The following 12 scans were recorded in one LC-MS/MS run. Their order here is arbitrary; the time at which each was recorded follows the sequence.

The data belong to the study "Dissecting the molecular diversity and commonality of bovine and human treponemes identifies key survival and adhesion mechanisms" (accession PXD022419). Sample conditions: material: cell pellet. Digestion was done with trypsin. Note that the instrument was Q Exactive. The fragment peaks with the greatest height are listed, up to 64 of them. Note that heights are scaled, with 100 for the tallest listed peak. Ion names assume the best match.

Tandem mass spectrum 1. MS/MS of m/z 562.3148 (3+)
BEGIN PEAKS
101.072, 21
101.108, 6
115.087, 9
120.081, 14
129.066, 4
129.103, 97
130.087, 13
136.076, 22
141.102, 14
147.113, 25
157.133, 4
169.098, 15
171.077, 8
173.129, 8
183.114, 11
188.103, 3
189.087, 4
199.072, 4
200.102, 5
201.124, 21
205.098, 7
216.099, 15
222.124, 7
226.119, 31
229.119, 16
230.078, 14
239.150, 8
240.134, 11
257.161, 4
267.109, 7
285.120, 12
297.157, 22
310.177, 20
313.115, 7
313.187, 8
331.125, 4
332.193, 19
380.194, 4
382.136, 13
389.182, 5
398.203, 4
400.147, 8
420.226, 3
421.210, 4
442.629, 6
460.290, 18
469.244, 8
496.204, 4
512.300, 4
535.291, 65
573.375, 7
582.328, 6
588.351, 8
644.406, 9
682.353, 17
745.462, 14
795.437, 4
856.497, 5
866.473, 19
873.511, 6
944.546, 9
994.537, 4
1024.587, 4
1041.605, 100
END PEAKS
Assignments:
147.113 y1 +K
332.193 y3 +GQ
460.290 y4 +K
573.375 y5 +I
644.406 y6 +A
745.462 y7 +T
873.511 y8 +Q
944.546 y9 +A
1041.605 y10 +P
229.119 b2 +ID
129.103 y1-H2O
130.087 y1-NH3
257.161 y2-H2O
856.497 y8-NH3
1024.587 y10-NH3
512.300 y10-H2O++
201.124 a2
297.157 internal PAQ
313.115 internal DNT-H2O
331.125 internal DNT
398.203 internal PAQT
469.244 internal PAQTA
582.328 internal PAQTAI
101.072 imm Q
101.108 imm K
Sequence: IDNTSLPAQTAIKGQK [99%]
RT (min): 31.3

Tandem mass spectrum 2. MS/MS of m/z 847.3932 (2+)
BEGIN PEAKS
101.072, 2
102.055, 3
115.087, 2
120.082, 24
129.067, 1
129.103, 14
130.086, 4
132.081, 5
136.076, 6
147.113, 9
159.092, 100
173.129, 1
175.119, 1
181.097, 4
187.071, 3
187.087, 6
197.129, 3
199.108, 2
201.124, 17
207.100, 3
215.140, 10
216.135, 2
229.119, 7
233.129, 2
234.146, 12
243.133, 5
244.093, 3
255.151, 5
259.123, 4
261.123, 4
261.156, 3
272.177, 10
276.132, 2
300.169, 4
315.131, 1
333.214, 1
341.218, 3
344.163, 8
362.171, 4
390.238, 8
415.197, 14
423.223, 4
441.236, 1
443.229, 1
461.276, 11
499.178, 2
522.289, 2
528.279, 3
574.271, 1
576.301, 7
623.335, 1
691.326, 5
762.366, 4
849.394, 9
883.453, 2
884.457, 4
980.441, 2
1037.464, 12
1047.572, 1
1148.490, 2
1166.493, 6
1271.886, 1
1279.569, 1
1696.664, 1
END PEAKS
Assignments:
147.113 y1 +K
234.146 y2 +S
333.214 y3 +V
390.238 y4 +G
461.276 y5 +A
576.301 y6 +D
691.326 y7 +D
762.366 y8 +A
849.394 y9 +S
980.441 y10 +M
1037.464 y11 +G
1166.493 y12 +E
1279.569 y13 +L
229.119 b2 +DL
415.197 b3 +W
528.279 b4 +L
129.103 y1-H2O
130.086 y1-NH3
216.135 y2-H2O
1148.490 y12-H2O
201.124 a2
101.072 internal AG-CO
129.067 internal AG
187.071 internal EG
215.140 internal LE-CO
243.133 internal LE
244.093 internal DAG
272.177 internal LW-CO
300.169 internal LW
102.055 imm E
159.092 imm W
Sequence: DLWLEGMSADDAGVSK [99%]
RT (min): 63.9

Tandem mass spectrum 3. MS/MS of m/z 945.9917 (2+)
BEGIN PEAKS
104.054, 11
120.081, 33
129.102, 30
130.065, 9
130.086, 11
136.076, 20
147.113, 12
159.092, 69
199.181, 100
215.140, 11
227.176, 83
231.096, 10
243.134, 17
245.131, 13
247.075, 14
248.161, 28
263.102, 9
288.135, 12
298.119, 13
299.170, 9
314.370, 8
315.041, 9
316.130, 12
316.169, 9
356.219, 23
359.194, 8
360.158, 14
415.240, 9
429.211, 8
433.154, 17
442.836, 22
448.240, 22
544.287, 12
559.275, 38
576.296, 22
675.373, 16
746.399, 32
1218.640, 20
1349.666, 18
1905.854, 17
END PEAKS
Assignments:
147.113 y1 +K
248.161 y2 +T
448.240 y4 +AE
576.296 y5 +Q
675.373 y6 +V
746.399 y7 +A
1218.640 y11
1349.666 y12 +M
227.176 b2 +IL
356.219 b3 +E
129.102 y1-H2O
130.086 y1-NH3
359.194 y3-H2O
559.275 y5-NH3
199.181 a2
215.140 internal LE-CO
231.096 internal ET
243.134 internal LE
245.131 internal LM
247.075 internal MD
288.135 internal EW-CO
298.119 internal EW-H2O
299.170 internal AVQ
316.130 internal EW
316.169 internal MLA
360.158 internal MDL
415.240 internal MLAV
429.211 internal LEW
433.154 internal WMD
104.054 imm M
159.092 imm W
Sequence: ILEWMDLMLAVQAETK [99%]
RT (min): 89.7

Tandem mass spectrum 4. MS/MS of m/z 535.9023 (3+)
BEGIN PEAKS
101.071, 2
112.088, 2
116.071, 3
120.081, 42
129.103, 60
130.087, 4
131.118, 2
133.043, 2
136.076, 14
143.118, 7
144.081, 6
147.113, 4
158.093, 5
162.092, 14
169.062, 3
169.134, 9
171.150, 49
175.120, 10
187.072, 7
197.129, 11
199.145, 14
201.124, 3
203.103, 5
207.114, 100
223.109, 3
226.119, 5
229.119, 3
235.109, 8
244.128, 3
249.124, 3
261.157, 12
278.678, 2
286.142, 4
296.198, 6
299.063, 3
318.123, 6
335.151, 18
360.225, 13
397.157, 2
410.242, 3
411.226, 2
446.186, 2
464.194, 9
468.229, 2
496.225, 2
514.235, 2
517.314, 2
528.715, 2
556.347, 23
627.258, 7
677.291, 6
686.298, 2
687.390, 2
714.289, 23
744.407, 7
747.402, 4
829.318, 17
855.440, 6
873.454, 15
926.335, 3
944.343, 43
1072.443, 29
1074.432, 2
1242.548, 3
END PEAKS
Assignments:
175.120 y1 +R
335.151 y2 +C[Carbamidomethyl]
464.194 y3 +E
627.258 y4 +Y
714.289 y5 +S
829.318 y6 +D
944.343 y7 +D
1072.443 y8 +K
1242.548 y10 +GI
686.298 y11++ +E
235.109 b2 +SF
158.093 y1-NH3
318.123 y2-NH3
446.186 y3-H2O
926.335 y7-H2O
677.291 y11-H2O++
207.114 a2
169.062 internal EG-H2O
187.072 internal EG
244.128 internal KD
112.088 imm R-NH3
120.081 imm F
133.043 imm C(cam)
136.076 imm Y
Sequence: SFEGIKDDSYEC[Carbamidomethyl]R [99%]
Probably co-isolated: VVEGMPVVNK [z=2] - y1 147.113, b2 199.145, y2 261.157, y3 360.225, y5 556.347, y6 687.390, y7 744.407, y8 873.454
RT (min): 34.6

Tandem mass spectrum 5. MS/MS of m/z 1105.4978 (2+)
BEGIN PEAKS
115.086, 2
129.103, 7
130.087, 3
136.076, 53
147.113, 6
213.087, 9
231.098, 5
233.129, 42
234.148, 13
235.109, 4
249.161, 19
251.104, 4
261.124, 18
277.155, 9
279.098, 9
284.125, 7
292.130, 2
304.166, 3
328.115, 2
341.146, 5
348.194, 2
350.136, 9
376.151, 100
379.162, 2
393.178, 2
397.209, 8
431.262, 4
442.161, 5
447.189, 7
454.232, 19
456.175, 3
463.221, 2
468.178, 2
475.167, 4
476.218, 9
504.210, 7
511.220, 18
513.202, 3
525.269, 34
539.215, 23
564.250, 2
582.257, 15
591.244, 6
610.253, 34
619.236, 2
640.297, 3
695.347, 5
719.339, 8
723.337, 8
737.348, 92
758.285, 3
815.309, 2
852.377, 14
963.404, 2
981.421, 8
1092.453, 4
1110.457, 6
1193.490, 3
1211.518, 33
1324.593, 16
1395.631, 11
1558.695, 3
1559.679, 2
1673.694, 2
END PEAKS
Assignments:
147.113 y1 +K
234.148 y2 +S
397.209 y3 +Y
454.232 y4 +G
525.269 y5 +A
640.297 y6 +D
737.348 y7 +P
852.377 y8 +D
981.421 y9 +E
1110.457 y10 +E
1211.518 y11 +T
1324.593 y12 +I
1395.631 y13 +A
1558.695 y14 +Y
277.155 b2 +LY
129.103 y1-H2O
130.087 y1-NH3
719.339 y7-H2O
963.404 y9-H2O
1092.453 y10-H2O
1193.490 y11-H2O
249.161 a2
213.087 internal DP
231.098 internal TE
233.129 internal YP-CO
235.109 internal YA
251.104 internal YS
261.124 internal YP
279.098 internal YD
284.125 internal PDA
292.130 internal AGY
328.115 internal DPD
341.146 internal PDAG
348.194 internal YAI
350.136 internal DYA
376.151 internal PYD
379.162 internal AGYS
442.161 internal YDY
463.221 internal DYAI
475.167 internal TEED
504.210 internal PDAGY
513.202 internal YDYA
539.215 internal YPYD
591.244 internal PDAGYS
610.253 internal PYDYA
723.337 internal PYDYAI
136.076 imm Y
Sequence: LYPYDYAITEEDPDAGYSK [99%]
RT (min): 58.4

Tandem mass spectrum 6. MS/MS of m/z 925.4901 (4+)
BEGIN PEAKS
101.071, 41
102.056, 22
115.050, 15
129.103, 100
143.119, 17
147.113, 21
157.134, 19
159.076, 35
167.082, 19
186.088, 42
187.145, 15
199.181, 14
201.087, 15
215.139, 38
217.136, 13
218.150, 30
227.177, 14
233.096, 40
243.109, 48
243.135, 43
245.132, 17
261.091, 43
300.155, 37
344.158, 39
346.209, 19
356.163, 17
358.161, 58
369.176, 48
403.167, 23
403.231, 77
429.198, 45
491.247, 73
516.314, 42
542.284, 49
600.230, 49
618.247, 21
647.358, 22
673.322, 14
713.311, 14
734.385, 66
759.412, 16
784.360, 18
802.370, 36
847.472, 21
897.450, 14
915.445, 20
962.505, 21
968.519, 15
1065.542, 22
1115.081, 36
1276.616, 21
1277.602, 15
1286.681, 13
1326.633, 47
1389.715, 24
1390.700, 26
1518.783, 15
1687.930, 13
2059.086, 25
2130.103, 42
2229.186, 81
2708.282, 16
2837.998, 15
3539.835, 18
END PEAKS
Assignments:
147.113 y1 +K
218.150 y2 +A
346.209 y3 +Q
403.231 y4 +G
516.314 y5 +L
647.358 y6 +M
734.385 y7 +S
847.472 y8 +I
962.505 y9 +D
1276.616 y12 +ENA
1389.715 y13 +L
759.412 y14++ +K
1687.930 y16 +GI
2059.086 y19 +EEL
2130.103 y20 +A
1065.542 y20++
2229.186 y21 +V
1115.081 y21++
261.091 b2 +EM
618.247 b5 +LED
802.370 b7 +IA
915.445 b8 +I
129.103 y1-H2O
356.163 b3-H2O
600.230 b5-H2O
713.311 b6-H2O
784.360 b7-H2O
897.450 b8-H2O
102.056 a1
233.096 a2
115.050 internal GG
159.076 internal TG
186.088 internal GQ
187.145 internal LT-CO
199.181 internal IL-CO
201.087 internal AE
215.139 internal LT
217.136 internal ML-CO
227.177 internal IL
243.109 internal GGQ
243.135 internal LE
245.132 internal ML
300.155 internal DIA
344.158 internal TGGQ
358.161 internal LED
429.198 internal EDIA
101.071 imm Q
Sequence: EMLEDIAILTGGQVVAEELGIKLENADISMLGQAK [99%]
RT (min): 94.5

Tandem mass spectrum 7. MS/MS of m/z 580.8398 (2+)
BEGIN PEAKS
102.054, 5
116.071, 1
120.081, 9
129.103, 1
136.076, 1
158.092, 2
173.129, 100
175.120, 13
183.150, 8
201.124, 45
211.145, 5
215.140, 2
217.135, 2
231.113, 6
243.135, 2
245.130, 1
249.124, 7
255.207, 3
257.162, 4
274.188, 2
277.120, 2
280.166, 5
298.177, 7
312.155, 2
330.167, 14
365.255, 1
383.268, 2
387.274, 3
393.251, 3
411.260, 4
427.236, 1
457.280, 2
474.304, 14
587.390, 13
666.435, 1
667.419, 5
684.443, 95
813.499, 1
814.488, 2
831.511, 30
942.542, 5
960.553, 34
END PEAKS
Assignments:
175.120 y1 +R
274.188 y2 +V
387.274 y3 +I
474.304 y4 +S
587.390 y5 +L
684.443 y6 +P
831.511 y7 +F
960.553 y8 +E
201.124 b2 +SL
330.167 b3 +E
158.092 y1-NH3
257.162 y2-NH3
457.280 y4-NH3
666.435 y6-H2O
667.419 y6-NH3
813.499 y7-H2O
814.488 y7-NH3
942.542 y8-H2O
312.155 b3-H2O
173.129 a2
183.150 internal PL-CO
211.145 internal PL
215.140 internal LE-CO
217.135 internal FP-CO
243.135 internal LE
245.130 internal FP
249.124 internal EF-CO
277.120 internal EF
280.166 internal PLS-H2O
298.177 internal PLS
411.260 internal PLSI
102.054 imm E
120.081 imm F
Sequence: SLEFPLSIVR [99%]
RT (min): 65.3

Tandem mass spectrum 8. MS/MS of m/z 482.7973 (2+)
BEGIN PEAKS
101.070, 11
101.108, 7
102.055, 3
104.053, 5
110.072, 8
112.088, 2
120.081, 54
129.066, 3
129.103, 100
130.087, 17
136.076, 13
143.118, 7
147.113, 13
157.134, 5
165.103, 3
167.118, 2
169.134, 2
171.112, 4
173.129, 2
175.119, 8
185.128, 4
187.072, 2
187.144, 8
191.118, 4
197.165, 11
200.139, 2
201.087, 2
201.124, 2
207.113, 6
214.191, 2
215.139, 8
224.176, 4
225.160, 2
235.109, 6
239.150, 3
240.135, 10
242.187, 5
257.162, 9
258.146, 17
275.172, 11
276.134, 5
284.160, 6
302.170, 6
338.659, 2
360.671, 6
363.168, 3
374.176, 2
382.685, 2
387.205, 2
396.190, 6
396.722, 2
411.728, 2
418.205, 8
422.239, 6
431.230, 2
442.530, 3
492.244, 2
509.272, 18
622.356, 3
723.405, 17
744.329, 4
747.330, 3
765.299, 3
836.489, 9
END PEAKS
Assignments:
147.113 y1 +K
275.172 y2 +Q
422.239 y3 +F
509.272 y4 +S
622.356 y5 +L
723.405 y6 +T
836.489 y7 +L
242.187 b2 +KL
129.103 y1-H2O
130.087 y1-NH3
257.162 y2-H2O
258.146 y2-NH3
492.244 y4-NH3
224.176 b2-H2O
225.160 b2-NH3
101.108 a1
214.191 a2
284.160 internal TLS-H2O
302.170 internal TLS
363.168 internal SFQ
101.070 imm Q
120.081 imm F
Sequence: KLTLSFQK [99%]
RT (min): 34.2

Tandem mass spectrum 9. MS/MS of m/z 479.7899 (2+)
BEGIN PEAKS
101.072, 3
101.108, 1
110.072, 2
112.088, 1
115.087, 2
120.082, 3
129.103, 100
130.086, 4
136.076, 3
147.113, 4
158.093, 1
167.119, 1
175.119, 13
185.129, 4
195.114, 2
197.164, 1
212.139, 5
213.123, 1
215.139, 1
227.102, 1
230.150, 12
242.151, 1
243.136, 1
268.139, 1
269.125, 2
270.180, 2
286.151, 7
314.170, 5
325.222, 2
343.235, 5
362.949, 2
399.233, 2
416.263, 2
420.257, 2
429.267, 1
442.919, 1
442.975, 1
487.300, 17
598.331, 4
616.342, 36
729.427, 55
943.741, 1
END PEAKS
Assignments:
175.119 y1 +R
416.263 y3 +LQ
487.300 y4 +A
616.342 y5 +E
729.427 y6 +I
429.267 y7++ +K
230.150 b2 +TK
343.235 b3 +I
158.093 y1-NH3
286.151 y2-NH3
399.233 y3-NH3
598.331 y5-H2O
420.257 y7-H2O++
212.139 b2-H2O
213.123 b2-NH3
325.222 b3-H2O
185.129 internal AL
215.139 internal IE-CO
242.151 internal LQ
243.136 internal IE
314.170 internal IEA
101.072 imm Q
101.108 imm K
112.088 imm R-NH3
Sequence: TKIEALQR [99%]
RT (min): 22.1

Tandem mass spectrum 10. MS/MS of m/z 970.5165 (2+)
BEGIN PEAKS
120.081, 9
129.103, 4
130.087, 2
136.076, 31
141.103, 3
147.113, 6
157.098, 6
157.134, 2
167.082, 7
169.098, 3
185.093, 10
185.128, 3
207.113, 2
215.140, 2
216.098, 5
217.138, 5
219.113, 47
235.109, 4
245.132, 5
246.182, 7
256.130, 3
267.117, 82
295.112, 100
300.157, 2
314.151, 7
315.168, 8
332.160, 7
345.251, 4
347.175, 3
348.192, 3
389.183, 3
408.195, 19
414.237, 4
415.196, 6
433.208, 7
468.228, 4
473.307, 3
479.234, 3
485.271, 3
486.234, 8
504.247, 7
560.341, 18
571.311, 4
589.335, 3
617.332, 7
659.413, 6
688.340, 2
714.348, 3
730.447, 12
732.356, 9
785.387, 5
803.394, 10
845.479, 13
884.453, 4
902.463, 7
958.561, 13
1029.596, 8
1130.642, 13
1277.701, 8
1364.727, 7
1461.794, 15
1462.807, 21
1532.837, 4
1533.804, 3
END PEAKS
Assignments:
147.113 y1 +K
246.182 y2 +V
345.251 y3 +V
473.307 y4 +Q
560.341 y5 +S
659.413 y6 +V
730.447 y7 +A
845.479 y8 +D
958.561 y9 +L
1029.596 y10 +A
1130.642 y11 +T
1277.701 y12 +F
1461.794 y14 +PS
1532.837 y15 +A
295.112 b2 +YM
408.195 b3 +I
479.234 b4 +A
129.103 y1-H2O
130.087 y1-NH3
267.117 a2
141.103 internal AP-CO
157.098 internal PS-CO
157.134 internal IA-CO
167.082 internal PS-H2O
169.098 internal AP
185.093 internal PS
185.128 internal IA
207.113 internal SF-CO
216.098 internal SQ
217.138 internal MI-CO
235.109 internal SF
245.132 internal MI
256.130 internal APS
300.157 internal ALD
314.151 internal PSF-H2O
315.168 internal VSQ
332.160 internal PSF
414.237 internal VSQV
433.208 internal PSFT
504.247 internal PSFTA
617.332 internal PSFTAL
120.081 imm F
136.076 imm Y
1462.807 y14 13C
Sequence: YMIAPSFTALDAVSQVVK [99%]
RT (min): 74.6

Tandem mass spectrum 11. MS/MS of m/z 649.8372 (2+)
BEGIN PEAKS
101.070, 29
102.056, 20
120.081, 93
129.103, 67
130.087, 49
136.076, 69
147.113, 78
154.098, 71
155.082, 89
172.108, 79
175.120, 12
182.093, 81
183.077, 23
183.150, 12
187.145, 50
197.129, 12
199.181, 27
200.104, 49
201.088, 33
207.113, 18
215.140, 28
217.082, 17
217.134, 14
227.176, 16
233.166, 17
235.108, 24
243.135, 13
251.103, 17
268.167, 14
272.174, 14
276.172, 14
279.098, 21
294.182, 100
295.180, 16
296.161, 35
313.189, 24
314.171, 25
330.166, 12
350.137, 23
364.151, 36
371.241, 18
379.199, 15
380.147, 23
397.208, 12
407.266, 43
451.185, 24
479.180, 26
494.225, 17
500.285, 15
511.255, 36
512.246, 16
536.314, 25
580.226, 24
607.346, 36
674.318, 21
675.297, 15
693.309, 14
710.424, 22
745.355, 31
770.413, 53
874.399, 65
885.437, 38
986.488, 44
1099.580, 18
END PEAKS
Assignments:
147.113 y1 +K
294.182 y2 +F
407.266 y3 +L
536.314 y4 +E
607.346 y5 +A
770.413 y6 +Y
885.437 y7 +D
986.488 y8 +T
1099.580 y9 +L
200.104 b2 +QA
313.189 b3 +L
129.103 y1-H2O
130.087 y1-NH3
276.172 y2-H2O
182.093 b2-H2O
183.077 b2-NH3
295.180 b3-H2O
296.161 b3-NH3
397.208 b4-NH3
511.255 b5-H2O
674.318 b6-H2O
675.297 b6-NH3
745.355 b7-H2O
874.399 b8-H2O
101.070 a1
172.108 a2
187.145 internal LT-CO
197.129 internal LT-H2O
201.088 internal AE
207.113 internal YA-CO
215.140 internal LT
217.082 internal TD
235.108 internal YA
243.135 internal EL
251.103 internal DY-CO
279.098 internal DY
314.171 internal AEL
330.166 internal LTD
350.137 internal DYA
364.151 internal YAE
380.147 internal TDY
451.185 internal TDYA
479.180 internal DYAE
102.056 imm E
120.081 imm F
136.076 imm Y
Sequence: QALTDYAELFK [99%]
RT (min): 62.4

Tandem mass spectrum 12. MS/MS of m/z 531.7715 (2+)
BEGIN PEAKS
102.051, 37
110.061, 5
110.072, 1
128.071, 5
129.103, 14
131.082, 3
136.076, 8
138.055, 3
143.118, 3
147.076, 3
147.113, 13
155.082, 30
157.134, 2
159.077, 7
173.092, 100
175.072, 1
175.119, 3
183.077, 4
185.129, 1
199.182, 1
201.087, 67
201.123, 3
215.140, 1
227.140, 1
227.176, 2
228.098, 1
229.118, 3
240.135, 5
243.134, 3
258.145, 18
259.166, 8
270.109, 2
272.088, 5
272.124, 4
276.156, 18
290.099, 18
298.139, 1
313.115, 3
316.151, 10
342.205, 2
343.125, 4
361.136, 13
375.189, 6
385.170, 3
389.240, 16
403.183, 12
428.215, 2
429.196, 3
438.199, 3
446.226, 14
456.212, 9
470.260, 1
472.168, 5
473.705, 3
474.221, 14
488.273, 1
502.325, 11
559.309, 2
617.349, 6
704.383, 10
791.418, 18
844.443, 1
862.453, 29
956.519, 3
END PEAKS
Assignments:
147.113 y1 +K
276.156 y2 +E
389.240 y3 +I
502.325 y4 +L
617.349 y5 +D
704.383 y6 +S
791.418 y7 +S
862.453 y8 +A
201.087 b2 +AE
272.124 b3 +A
129.103 y1-H2O
258.145 y2-H2O
844.443 y8-H2O
183.077 b2-H2O
173.092 a2
131.082 internal AS-CO
147.076 internal SS-CO
159.077 internal AS
175.072 internal SS
199.182 internal LI-CO
201.123 internal DL-CO
215.140 internal IE-CO
227.176 internal LI
229.118 internal DL
243.134 internal IE
272.088 internal SSD-H2O
290.099 internal SSD
298.139 internal SDL-H2O
316.151 internal SDL
342.205 internal DLI
361.136 internal ASSD
403.183 internal SSDL
Sequence: AEASSDLIEK [99%]
RT (min): 27.7